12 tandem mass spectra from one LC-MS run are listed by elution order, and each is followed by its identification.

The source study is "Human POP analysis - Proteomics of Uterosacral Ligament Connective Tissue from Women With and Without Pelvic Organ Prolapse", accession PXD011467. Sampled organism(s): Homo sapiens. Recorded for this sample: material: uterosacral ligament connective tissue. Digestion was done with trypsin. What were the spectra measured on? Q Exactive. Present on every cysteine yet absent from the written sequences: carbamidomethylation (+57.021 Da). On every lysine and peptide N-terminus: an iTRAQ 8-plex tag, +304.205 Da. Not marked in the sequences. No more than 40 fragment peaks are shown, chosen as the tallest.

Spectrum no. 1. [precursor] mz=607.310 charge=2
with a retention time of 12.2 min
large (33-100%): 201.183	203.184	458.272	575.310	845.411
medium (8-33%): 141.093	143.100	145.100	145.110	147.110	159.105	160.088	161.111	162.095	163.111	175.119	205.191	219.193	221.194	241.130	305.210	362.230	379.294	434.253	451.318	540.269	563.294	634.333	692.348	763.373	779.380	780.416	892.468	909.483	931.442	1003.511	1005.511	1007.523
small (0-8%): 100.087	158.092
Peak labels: 175.119 (y1), 362.230 (b1), 692.348 (b4), 779.380 (b5), 892.468 (b6), 158.092 (y1-NH3), 458.272 (y4-CH4SO), 575.310 (precursor-CH4SO(2+)), 305.210 (tag ion)
Best hit: GTNDSLM(+15.99)R (prob. 90%)
Observed mass: 1212.605 Da

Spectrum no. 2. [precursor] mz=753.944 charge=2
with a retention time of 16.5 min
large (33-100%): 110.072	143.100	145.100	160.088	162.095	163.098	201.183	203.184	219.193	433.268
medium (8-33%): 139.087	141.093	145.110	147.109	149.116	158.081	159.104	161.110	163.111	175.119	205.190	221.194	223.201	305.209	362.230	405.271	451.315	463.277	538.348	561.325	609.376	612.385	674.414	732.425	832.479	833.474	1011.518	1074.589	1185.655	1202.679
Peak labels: 451.315 (y1), 538.348 (y2), 732.425 (y4), 833.474 (y5), 433.268 (b1), 561.325 (b2), 674.414 (b3), 832.479 (b5), 405.271 (a1), 110.072 (imm H), 305.209 (tag ion)
Best hit: QQLTGHSK (prob. 99%)
Observed mass: 1505.873 Da

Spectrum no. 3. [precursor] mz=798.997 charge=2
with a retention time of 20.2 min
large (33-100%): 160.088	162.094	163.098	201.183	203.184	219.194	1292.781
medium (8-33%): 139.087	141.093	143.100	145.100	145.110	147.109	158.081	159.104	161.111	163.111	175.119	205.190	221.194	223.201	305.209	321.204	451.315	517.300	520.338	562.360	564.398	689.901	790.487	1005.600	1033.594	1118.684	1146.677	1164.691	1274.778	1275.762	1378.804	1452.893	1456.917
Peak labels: 451.315 (y1), 564.398 (y2), 562.360 (b2), 1033.594 (b7), 517.300 (b7(2+)), 1146.677 (b8), 1005.600 (a7), 1118.684 (a8), 790.487 (precursor-NH3(2+))
Best hit: TRPSSTVIK (prob. 90%)
Observed mass: 1595.979 Da

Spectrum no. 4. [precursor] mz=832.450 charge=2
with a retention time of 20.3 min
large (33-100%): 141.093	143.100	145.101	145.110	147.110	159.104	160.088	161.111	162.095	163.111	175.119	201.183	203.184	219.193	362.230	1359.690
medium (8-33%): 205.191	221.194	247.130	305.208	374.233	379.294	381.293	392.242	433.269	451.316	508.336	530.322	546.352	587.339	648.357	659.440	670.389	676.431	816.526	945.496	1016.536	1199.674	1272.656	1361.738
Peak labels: 175.119 (y1), 670.389 (y6), 945.496 (y9), 1016.536 (y10), 1272.656 (y13), 392.242 (b1), 648.357 (b4)
Best hit: SGAQASSTPLSPTR (prob. 90%)
Observed mass: 1662.885 Da

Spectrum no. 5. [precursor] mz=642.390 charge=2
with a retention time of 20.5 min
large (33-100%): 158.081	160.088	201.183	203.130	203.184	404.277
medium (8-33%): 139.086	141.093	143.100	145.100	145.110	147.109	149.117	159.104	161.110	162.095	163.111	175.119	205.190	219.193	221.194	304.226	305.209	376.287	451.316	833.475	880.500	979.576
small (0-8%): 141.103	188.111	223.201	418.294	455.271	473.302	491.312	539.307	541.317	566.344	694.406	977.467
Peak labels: 451.316 (y1), 694.406 (y4), 880.500 (y6), 404.277 (b1), 491.312 (b2), 833.475 (b6), 473.302 (b2-H2O), 376.287 (a1)
Best hit: VSVGGEK (prob. 90%)
Observed mass: 1282.765 Da

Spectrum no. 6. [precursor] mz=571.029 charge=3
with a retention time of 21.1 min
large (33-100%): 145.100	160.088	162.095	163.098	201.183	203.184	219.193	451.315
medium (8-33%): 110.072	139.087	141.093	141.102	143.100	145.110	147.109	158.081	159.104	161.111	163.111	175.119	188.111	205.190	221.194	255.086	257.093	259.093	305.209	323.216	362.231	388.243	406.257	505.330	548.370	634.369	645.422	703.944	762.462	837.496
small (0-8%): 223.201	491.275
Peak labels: 451.315 (y1), 548.370 (y2), 645.422 (y3), 323.216 (y3(2+)), 406.257 (b1), 505.330 (b2), 634.369 (b3), 305.209 (tag ion)
Best hit: TVEKPPK (prob. 99%)
Observed mass: 1710.065 Da

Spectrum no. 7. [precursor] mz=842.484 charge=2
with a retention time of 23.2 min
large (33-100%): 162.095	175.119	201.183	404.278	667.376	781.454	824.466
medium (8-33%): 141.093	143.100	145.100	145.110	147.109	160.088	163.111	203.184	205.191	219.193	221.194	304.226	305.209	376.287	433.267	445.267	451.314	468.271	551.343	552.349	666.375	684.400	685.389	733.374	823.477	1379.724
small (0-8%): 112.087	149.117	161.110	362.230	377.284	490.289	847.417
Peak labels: 451.314 (y1), 433.267 (b1), 490.289 (b2), 733.374 (b4), 847.417 (b5), 305.209 (tag ion)
Best hit: QGQDNLSSVK (prob. 90%)
Observed mass: 1682.953 Da

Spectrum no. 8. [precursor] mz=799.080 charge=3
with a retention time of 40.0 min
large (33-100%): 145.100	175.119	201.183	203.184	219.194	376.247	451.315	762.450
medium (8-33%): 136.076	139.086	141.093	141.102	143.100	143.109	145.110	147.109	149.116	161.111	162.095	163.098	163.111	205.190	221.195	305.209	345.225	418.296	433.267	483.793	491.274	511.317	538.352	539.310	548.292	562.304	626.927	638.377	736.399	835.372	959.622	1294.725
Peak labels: 175.119 (y1), 345.225 (y3), 736.399 (y6), 483.793 (b3(2+)), 539.310 (b4-NH3(2+)), 136.076 (imm Y)
Best hit: NKDQGTYEDYVEGLR (prob. 90%)
Observed mass: 2394.218 Da

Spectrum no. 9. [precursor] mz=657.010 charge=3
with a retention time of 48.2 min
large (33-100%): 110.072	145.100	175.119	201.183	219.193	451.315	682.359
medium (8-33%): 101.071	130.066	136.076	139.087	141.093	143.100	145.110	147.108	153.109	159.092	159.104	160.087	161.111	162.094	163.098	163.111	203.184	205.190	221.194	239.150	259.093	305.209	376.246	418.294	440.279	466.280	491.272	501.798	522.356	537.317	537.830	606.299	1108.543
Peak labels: 175.119 (y1), 1108.543 (y9), 682.359 (y11(2+)), 376.246 (b1), 491.272 (b2), 606.299 (b3), 159.092 (imm W), 305.209 (tag ion)
Best hit: ADDVRPEVTWSFSR (prob. 90%)
Observed mass: 1968.008 Da

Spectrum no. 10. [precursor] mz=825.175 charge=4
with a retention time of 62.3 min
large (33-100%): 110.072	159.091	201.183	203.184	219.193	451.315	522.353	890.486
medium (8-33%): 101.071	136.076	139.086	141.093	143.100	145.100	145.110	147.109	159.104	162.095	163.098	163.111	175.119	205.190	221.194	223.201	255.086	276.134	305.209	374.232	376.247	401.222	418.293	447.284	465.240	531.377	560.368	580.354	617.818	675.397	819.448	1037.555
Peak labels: 451.315 (y1), 522.353 (y2), 376.247 (b1), 447.284 (b2), 560.368 (b3), 675.397 (b4), 819.448 (b6), 890.486 (b7), 1037.555 (b8), 276.134 (int(FQ)), 101.071 (imm Q), 110.072 (imm H), 159.091 (imm W), 305.209 (tag ion)
Best hit: AALDSGAFQSVWVSTDHDEIENVAK (prob. 90%)
Observed mass: 3296.671 Da

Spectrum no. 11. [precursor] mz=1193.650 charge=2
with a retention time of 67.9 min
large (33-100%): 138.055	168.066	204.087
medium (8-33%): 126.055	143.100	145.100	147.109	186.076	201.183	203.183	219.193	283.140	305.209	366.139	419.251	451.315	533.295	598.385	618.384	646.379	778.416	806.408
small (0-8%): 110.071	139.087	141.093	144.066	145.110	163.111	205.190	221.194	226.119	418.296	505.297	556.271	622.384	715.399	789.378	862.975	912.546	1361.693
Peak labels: 451.315 (y1), 598.385 (y2), 912.546 (y5), 419.251 (b1), 533.295 (b2), 646.379 (b3), 806.408 (b4), 1361.693 (b10), 789.378 (b4-NH3), 505.297 (a2), 618.384 (a3), 778.416 (a4), 556.271 (int(PSGSNI)), 305.209 (tag ion)
Best hit: NNLCPSGSNIISNLFK (prob. 99%)
Observed mass: 2385.285 Da

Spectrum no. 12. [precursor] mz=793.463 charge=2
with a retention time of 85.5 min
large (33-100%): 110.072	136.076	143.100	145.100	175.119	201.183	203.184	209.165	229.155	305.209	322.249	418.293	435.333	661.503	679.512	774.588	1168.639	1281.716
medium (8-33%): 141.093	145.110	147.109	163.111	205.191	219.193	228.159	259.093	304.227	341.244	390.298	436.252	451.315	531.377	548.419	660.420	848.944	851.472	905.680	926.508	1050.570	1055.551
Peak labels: 175.119 (y1), 926.508 (y7), 1055.551 (y8), 1168.639 (y9), 418.293 (b1), 531.377 (b2), 660.420 (b3), 390.298 (a1), 136.076 (imm Y)
Best hit: LLELQYFISR (prob. 90%)
Observed mass: 1584.911 Da